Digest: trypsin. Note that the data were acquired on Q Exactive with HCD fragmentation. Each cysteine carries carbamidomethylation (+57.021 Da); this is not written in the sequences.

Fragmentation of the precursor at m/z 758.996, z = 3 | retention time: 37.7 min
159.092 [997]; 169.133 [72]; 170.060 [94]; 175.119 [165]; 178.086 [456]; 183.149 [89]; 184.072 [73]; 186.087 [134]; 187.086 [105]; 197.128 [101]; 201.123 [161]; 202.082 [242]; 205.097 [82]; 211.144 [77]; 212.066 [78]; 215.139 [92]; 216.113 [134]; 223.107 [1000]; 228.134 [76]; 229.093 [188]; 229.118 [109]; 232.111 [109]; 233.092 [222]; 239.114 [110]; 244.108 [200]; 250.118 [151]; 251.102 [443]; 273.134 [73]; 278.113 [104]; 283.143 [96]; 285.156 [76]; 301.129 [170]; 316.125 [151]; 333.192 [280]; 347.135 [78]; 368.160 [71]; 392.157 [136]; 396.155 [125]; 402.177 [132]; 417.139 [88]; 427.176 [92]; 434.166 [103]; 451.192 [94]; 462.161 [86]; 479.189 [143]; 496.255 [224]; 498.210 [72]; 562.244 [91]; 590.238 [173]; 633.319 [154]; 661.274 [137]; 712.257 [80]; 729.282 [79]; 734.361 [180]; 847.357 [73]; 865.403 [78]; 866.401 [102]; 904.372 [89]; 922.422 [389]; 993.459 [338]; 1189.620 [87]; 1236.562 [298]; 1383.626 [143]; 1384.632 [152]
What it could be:
#1 YSYSNNYFGWAGMTHYWK (secure)
Modifications: none
Theoretical neutral mass: 2273.9629 Da
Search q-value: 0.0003
Order not shown by the fragments: Y1-S2, Y3-N6, G9-W10, W17-K18
Annotated peaks: y2 at 333.192 | y3 at 496.255 | y4 at 633.319 | y5 at 734.361 | y6 at 865.403 | y7 at 922.422 | y8 at 993.459 | y10 at 1236.562 | y11 at 1383.626 | b2 at 251.102 | b6 at 729.282 | b2-H2O at 233.092 | b3-H2O at 396.155 | b6-NH3 at 712.257 | a2 at 223.107 | internal SN-H2O at 184.072 | internal SN at 202.082 | internal FG at 205.097 | internal GW-CO at 216.113 | internal NN at 229.093 | internal TH at 239.114 | internal GW at 244.108 | internal NY-CO at 250.118 | internal HY-CO at 273.134 | internal NY at 278.113 | internal HY at 301.129 | internal SNN at 316.125 | internal YFG at 368.160 | internal NNY at 392.157 | internal THY at 402.177 | internal GMTH at 427.176 | internal YSNN at 479.189 | imm W at 159.092 | y11 isotope at 1384.632